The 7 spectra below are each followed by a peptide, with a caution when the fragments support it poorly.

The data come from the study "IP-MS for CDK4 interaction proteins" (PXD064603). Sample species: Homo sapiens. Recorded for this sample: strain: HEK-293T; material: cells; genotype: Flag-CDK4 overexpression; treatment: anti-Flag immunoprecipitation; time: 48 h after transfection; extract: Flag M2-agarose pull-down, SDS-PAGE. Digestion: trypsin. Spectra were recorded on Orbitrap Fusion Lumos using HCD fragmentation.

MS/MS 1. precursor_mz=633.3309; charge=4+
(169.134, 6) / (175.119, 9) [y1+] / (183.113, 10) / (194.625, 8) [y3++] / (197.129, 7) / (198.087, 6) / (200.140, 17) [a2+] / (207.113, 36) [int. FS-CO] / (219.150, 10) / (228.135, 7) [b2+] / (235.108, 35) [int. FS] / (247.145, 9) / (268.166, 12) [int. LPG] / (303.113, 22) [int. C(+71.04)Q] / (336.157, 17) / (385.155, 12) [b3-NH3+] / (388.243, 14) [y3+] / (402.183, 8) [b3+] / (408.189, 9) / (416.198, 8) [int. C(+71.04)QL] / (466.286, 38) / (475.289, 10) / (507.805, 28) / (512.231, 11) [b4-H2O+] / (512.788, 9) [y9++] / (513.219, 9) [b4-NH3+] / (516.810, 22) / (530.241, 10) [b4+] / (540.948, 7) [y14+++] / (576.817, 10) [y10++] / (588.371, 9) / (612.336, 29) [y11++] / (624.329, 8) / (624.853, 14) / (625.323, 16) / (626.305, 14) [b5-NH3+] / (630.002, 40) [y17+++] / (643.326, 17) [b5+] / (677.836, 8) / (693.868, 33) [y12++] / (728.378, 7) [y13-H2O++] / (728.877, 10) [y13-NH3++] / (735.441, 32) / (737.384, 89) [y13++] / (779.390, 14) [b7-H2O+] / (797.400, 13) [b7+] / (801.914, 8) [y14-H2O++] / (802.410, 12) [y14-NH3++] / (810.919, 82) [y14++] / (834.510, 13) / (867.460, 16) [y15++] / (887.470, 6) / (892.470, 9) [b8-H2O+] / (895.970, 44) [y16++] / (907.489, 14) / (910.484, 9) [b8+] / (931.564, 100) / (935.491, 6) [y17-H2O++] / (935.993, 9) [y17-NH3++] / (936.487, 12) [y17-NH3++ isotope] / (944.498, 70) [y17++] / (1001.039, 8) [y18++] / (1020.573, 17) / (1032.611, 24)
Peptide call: QVC(+71.04)QLPGLFSYAQHIASIDGRR
Posterior probability: 0.90
Lower-ranked matches: none
Mods: propionamide on C3
Mass error: +1.4 ppm
Share of listed intensity explained: 65%
Order taken from the database: Q1-V2, H14-D19, G20-R21

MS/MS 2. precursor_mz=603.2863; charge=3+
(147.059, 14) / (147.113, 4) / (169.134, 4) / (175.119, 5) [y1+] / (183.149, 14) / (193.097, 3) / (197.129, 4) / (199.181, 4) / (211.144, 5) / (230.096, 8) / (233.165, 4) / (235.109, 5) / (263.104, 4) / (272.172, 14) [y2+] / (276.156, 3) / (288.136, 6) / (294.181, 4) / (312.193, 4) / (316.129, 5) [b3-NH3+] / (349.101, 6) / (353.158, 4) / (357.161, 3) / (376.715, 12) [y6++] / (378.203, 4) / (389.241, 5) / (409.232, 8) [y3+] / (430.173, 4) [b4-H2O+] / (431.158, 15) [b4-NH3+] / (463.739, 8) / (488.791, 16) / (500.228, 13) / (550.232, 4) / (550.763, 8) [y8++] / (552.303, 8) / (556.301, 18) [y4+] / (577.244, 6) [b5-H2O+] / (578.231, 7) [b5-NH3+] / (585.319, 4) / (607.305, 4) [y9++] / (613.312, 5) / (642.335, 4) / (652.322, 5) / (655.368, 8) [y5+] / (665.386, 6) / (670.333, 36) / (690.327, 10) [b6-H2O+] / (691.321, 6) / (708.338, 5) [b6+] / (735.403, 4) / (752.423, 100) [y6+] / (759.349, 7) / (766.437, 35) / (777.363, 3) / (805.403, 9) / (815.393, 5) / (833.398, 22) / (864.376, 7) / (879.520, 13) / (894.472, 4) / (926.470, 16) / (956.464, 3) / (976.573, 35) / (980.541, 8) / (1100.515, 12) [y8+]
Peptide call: QGFDFLC(+57.02)M(+57.02)PVFHPR
Posterior probability: 0.90
Lower-ranked matches: none
Mods: carbamidomethylation on C7 and carbamidomethylation on M8
Mass error: +2.0 ppm
Share of listed intensity explained: 38%
Order taken from the database: Q1-F5, C7-M8

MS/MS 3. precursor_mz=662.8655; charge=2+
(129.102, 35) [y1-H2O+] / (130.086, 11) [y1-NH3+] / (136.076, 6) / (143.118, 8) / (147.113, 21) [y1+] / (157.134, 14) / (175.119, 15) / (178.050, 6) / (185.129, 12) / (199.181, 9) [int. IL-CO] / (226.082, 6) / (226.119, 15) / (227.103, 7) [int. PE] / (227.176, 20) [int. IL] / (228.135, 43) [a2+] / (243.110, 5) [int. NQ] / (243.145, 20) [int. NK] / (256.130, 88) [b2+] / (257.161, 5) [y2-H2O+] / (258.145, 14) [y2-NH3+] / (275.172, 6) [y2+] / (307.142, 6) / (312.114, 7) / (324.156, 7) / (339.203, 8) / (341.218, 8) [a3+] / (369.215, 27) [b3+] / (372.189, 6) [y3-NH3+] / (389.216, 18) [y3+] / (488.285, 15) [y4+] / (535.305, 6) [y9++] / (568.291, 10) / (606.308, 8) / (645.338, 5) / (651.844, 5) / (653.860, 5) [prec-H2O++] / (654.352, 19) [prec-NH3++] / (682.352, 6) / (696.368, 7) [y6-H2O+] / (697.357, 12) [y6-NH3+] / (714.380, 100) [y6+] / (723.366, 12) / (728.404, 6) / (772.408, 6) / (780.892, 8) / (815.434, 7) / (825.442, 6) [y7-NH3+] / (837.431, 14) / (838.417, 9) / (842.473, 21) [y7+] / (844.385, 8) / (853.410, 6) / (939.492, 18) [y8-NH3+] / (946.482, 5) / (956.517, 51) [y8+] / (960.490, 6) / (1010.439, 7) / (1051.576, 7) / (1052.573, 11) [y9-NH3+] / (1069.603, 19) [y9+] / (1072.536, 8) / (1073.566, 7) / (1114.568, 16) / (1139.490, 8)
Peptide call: (+27.99)-NILNKPEVNQK
Posterior probability: 0.90
Lower-ranked matches: none
Mods: formylation on the N-terminus
Mass error: +1.3 ppm
Share of listed intensity explained: 69%
Order taken from the database: N1-I2, P6-E7

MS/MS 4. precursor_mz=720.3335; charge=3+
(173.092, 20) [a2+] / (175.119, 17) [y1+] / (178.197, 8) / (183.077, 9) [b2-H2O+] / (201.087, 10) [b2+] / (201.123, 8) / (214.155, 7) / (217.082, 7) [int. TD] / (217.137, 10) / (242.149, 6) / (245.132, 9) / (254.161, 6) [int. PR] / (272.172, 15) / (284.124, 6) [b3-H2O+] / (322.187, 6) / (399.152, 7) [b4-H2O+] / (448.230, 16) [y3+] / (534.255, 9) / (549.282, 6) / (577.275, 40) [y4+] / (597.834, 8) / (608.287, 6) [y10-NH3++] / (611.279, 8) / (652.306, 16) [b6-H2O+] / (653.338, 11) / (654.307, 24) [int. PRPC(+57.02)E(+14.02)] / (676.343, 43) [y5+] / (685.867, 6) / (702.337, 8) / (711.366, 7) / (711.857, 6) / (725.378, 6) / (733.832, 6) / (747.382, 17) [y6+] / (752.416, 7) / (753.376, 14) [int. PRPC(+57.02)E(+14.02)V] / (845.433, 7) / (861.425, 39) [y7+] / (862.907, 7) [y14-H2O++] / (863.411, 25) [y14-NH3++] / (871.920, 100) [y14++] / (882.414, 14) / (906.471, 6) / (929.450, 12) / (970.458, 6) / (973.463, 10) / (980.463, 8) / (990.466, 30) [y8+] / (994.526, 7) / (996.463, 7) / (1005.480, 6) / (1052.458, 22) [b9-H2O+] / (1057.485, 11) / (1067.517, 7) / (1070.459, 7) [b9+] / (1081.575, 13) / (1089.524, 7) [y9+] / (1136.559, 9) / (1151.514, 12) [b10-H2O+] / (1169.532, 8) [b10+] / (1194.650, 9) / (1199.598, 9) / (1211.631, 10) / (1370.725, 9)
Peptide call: EATDPRPC(+57.02)E(+14.02)VENAVESWR
Posterior probability: 0.80
Lower-ranked matches: EATDPR(+14.02)PC(+57.02)EVENAVESWR - 0.10
The doubt is over which residue is modified.

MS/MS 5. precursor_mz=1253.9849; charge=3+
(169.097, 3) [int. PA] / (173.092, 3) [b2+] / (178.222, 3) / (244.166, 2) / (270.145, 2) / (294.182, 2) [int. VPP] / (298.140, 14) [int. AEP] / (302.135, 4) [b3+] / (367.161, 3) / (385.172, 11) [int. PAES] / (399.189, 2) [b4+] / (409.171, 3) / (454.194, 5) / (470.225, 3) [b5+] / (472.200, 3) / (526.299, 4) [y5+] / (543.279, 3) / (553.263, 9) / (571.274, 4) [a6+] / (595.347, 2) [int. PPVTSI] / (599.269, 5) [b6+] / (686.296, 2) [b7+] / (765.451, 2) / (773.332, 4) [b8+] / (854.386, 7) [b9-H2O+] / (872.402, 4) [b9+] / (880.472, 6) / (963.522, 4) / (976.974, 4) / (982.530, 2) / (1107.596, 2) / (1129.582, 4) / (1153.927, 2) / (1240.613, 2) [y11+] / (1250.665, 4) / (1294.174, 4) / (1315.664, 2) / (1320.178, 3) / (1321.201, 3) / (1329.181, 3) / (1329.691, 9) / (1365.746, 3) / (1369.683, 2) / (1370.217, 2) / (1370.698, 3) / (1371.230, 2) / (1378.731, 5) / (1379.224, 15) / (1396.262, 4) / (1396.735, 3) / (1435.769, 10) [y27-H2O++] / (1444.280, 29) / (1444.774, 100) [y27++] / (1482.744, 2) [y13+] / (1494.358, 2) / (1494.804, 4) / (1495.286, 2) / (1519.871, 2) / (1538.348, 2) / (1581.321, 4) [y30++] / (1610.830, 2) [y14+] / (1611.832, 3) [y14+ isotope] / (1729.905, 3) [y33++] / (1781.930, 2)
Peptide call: TAEPAESSVPPVTSIGIDN(+0.98)LGLKLEENLQETHSAVL
Posterior probability: 0.40
Lower-ranked matches: TAEPAESSVPPVTSIGIDNLGLKLEENLQETHSAVL selected as M+1 - 0.15
Either deamidation, or the instrument picked a heavier isotope.

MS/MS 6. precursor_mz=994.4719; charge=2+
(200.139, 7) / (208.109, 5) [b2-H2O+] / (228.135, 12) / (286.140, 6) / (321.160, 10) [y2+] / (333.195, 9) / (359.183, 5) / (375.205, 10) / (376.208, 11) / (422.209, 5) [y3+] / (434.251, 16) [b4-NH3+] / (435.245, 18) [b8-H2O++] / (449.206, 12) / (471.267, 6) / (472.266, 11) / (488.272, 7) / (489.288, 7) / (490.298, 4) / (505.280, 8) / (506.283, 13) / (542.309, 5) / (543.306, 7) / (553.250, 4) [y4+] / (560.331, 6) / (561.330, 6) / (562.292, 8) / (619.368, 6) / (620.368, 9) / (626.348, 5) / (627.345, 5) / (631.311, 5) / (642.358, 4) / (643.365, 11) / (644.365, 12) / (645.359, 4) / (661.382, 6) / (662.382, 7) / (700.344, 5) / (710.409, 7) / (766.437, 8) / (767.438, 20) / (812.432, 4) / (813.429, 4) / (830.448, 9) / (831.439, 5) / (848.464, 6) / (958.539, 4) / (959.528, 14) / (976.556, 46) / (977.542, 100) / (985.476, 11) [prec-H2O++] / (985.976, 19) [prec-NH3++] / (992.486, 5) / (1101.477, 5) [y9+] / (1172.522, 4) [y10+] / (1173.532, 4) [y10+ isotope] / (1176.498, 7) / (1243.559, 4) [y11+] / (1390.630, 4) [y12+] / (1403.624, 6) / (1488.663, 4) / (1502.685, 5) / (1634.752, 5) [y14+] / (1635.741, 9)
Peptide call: QPKPFFAAGNTFEMTC(+71.04)K
Posterior probability: 0.75
Lower-ranked matches: none

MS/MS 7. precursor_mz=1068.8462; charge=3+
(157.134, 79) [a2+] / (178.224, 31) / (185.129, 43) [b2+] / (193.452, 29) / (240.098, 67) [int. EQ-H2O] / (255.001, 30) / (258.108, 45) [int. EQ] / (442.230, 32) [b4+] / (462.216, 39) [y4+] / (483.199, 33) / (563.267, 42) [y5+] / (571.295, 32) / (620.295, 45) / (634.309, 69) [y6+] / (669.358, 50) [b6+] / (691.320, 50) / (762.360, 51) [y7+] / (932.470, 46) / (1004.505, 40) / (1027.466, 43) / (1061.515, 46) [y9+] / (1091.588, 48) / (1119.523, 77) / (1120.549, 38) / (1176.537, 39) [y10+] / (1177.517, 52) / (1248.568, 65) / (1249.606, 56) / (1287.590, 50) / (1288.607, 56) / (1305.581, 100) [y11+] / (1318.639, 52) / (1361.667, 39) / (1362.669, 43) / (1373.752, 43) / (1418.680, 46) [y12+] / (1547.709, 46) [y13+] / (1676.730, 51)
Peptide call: ALEQQVEEMKTQLEELEDE(+57.02)LQATEDAK
Posterior probability: 0.30
Lower-ranked matches: ALEQQVEEMKTQLEELED(+57.02)ELQATEDAK - 0.10; ALEQQVEEMKTQLEELE(+57.02)DELQATEDAK - 0.05
The doubt is over which residue is modified.